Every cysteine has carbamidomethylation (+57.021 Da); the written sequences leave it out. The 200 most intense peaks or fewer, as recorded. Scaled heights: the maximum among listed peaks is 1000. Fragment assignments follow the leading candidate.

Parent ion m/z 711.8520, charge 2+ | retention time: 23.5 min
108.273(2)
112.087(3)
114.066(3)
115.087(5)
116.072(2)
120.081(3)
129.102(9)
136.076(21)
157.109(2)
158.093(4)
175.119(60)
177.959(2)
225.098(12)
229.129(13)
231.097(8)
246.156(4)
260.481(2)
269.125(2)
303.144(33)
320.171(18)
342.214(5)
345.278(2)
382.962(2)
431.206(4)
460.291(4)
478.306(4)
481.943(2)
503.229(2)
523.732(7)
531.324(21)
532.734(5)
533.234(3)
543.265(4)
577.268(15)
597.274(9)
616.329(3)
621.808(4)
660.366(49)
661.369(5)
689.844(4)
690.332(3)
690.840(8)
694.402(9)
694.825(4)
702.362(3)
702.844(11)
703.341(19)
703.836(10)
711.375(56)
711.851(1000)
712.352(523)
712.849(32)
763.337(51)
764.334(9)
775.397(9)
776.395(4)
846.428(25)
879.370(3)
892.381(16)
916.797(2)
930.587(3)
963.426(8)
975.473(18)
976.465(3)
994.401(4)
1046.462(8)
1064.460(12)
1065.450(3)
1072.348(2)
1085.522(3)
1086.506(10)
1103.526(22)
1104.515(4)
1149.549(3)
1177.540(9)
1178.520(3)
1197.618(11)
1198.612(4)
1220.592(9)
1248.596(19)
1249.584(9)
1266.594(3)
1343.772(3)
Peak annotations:
y1: 175.12
y2: 246.16
y4: 460.29
y5: 531.32
y6: 660.37
y7: 775.40
y8: 846.43
y9: 975.47
y10: 1103.53
b2: 320.17
b4: 577.27
b6: 763.34
b7: 892.38
b8: 963.43
b9: 1064.46
b9²⁺: 532.73
b10: 1177.54
b11: 1248.60
y1-H2O: 157.11
y1-NH3: 158.09
y2-NH3: 229.13
y3-NH3: 342.21
y10-H2O: 1085.52
y10-NH3: 1086.51
y10-H2O²⁺: 543.27
y11-NH3²⁺: 621.81
b2-NH3: 303.14
b3-NH3: 431.21
b9-H2O: 1046.46
b9-H2O²⁺: 523.73
a10: 1149.55
a11: 1220.59
prec-H2O²⁺: 702.84
prec-NH3²⁺: 703.34
prec²⁺: 711.85
immonium R-NH3: 112.09
immonium Y: 136.08
b9²⁺ isotope: 533.23
y6 isotope: 661.37
prec²⁺ isotope: 712.35
prec²⁺ 2nd isotope: 712.85
b6 isotope: 764.33
y7 isotope: 776.40
Putative peptide: YRQEADEATLAR
Match confidence: secure
Chemical formula: C59H95N19O22
Monoisotopic mass: 1421.6899 Da
Error: -0.3 ppm
Bond coverage: 10 of 11
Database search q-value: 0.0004
From protein: Glial fibrillary acidic protein (GFAP, P14136)
Protein positions: 172-183
Specificity: one end was not made by the enzyme
Order taken from the database: Y1-R2

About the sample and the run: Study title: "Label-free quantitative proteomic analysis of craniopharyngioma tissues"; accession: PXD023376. Sample from Homo sapiens. Enzyme used for proteolysis: trypsin. Mass spectrometer Q Exactive Plus, fragmentation HCD.